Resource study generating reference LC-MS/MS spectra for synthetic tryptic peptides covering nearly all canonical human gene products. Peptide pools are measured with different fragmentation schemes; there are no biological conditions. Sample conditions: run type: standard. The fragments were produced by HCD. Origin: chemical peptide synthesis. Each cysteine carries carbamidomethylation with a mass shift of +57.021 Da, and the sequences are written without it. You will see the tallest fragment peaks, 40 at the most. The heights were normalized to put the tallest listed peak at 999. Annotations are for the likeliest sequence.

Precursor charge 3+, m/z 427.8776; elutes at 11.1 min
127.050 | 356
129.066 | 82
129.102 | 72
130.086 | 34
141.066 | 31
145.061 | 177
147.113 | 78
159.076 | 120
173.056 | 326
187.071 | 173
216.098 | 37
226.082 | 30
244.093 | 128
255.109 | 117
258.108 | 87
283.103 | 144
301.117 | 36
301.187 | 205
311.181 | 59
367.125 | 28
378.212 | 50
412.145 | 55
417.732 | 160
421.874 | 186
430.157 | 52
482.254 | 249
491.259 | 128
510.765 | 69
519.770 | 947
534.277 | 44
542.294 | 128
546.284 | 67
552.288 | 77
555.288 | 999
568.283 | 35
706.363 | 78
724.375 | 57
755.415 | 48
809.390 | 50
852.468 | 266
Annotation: {"555.29": "y12 2+", "519.77": "y11 2+", "173.06": "b2", "852.47": "y9", "482.25": "y10-H2O 2+", "301.19": "y3", "421.87": "precursor-H2O 3+", "145.06": "a2", "187.07": "DA internal", "417.73": "y9-H2O 2+", "283.10": "b4-H2O", "244.09": "b3", "491.26": "y10 2+", "542.29": "y6", "159.08": "DA-CO internal", "258.11": "AGE internal", "129.07": "AG internal", "147.11": "y1", "552.29": "PGRPGS internal", "129.10": "y1-H2O", "510.77": "y11-H2O 2+", "546.28": "y12-H2O 2+", "311.18": "PGR internal", "412.15": "b5-H2O", "430.16": "b5", "378.21": "y8 2+", "755.42": "y8", "216.10": "a3", "301.12": "b4", "130.09": "y1-NH3", "226.08": "b3-H2O"}
Likeliest peptide: GDAGEPGRPGSPGK
Confidence: confident, 99%
Molecular formula: C52H84N18O20
Calculated monoisotopic mass: 1280.6109 Da
Error: +0.0 ppm
Residues the ladder does not order: G1-D2, G7-R8, P9-S11, P12-G13